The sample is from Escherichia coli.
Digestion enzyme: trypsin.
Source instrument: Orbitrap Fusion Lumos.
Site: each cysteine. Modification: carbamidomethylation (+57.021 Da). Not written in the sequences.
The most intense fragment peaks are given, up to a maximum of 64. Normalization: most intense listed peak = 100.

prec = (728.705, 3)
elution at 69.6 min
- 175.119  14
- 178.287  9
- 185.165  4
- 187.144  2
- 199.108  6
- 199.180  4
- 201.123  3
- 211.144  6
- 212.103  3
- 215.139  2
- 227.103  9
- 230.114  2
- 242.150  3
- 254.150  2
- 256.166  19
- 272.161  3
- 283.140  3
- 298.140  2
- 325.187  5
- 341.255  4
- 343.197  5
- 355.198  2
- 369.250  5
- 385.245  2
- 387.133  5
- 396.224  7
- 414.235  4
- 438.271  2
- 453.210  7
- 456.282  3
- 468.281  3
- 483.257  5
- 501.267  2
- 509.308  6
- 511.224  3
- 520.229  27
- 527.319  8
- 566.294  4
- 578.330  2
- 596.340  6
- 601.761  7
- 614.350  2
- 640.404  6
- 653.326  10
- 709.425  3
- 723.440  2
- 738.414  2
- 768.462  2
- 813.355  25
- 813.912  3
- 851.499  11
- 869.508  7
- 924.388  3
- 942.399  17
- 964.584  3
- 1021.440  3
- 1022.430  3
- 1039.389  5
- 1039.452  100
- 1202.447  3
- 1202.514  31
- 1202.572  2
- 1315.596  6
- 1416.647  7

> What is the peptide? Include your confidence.
AALISALQTLYPECSIYDR
Est. probability: 99%
Other contenders: none

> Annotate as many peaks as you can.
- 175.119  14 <y1>
- 178.287  9 <?>
- 185.165  4 <?>
- 187.144  2 <internal TL-CO>
- 199.108  6 <internal PE-CO>
- 199.180  4 <?>
- 201.123  3 <internal IS>
- 211.144  6 <?>
- 212.103  3 <internal QT-H2O>
- 215.139  2 <internal TL>
- 227.103  9 <internal PE>
- 230.114  2 <internal QT>
- 242.150  3 <internal LQ>
- 254.150  2 <internal ISA-H2O>
- 256.166  19 <b3>
- 272.161  3 <internal ISA>
- 283.140  3 <?>
- 298.140  2 <?>
- 325.187  5 <internal LQT-H2O>
- 341.255  4 <a4>
- 343.197  5 <internal LQT>
- 355.198  2 <?>
- 369.250  5 <b4>
- 385.245  2 <internal ALIS>
- 387.133  5 <internal PEC>
- 396.224  7 <?>
- 414.235  4 <internal ALQT>
- 438.271  2 <b5-H2O>
- 453.210  7 <y3>
- 456.282  3 <b5>
- 468.281  3 <?>
- 483.257  5 <?>
- 501.267  2 <?>
- 509.308  6 <b6-H2O>
- 511.224  3 <y8-H2O++>
- 520.229  27 <y8++>
- 527.319  8 <b6>
- 566.294  4 <y4>
- 578.330  2 <?>
- 596.340  6 <?>
- 601.761  7 <y9++>
- 614.350  2 <?>
- 640.404  6 <b7>
- 653.326  10 <y5>
- 709.425  3 <?>
- 723.440  2 <?>
- 738.414  2 <?>
- 768.462  2 <b8>
- 813.355  25 <y6>
- 813.912  3 <?>
- 851.499  11 <b9-H2O>
- 869.508  7 <b9>
- 924.388  3 <y7-H2O>
- 942.399  17 <y7>
- 964.584  3 <b10-H2O>
- 1021.440  3 <y8-H2O>
- 1022.430  3 <y8-NH3>
- 1039.389  5 <?>
- 1039.452  100 <y8>
- 1202.447  3 <?>
- 1202.514  31 <y9>
- 1202.572  2 <?>
- 1315.596  6 <y10>
- 1416.647  7 <y11>

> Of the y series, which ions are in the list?
y1, y3, y4, y5, y6, y7, y8, y9, y10 and y11.